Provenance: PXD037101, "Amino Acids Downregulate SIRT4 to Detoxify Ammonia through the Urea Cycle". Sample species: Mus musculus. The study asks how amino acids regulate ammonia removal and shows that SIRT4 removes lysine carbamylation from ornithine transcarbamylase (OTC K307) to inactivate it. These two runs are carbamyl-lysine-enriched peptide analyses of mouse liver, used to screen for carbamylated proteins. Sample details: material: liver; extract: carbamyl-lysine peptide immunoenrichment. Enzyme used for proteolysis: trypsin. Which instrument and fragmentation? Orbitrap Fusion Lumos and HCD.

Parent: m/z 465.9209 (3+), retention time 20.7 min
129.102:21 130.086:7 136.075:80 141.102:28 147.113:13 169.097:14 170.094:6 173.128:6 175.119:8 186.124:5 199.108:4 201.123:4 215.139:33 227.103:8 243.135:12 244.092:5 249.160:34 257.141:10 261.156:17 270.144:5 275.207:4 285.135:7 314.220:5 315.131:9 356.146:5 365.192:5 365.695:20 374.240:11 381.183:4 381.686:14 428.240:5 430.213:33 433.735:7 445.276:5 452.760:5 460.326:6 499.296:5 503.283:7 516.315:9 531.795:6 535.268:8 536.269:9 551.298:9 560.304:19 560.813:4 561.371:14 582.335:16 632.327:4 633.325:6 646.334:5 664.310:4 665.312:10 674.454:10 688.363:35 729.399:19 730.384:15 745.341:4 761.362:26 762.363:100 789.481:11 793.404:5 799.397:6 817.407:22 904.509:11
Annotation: 147.113 y(1), 275.207 y(2), 460.326 y(3), 561.371 y(4), 674.454 y(5), 789.481 y(6), 904.509 y(7), 452.760 y(7) 2+, 503.283 y(8) 2+, 531.795 y(9) 2+, 560.304 y(10) 2+, 129.102 y(1)-H2O, 130.086 y(1)-NH3, 551.298 y(10)-H2O 2+, 249.160 a(2), 136.075 Y immonium
Suggested sequence: YLGGTDDLTK(+57.02)KK (confidence 0.70); else YLGGTDDLTKK(+57.02)K (confidence 0.15)
Protein: Carboxylesterase 1D (Ces1d, Q8VCT4); Neutral mass: 1394.741 Da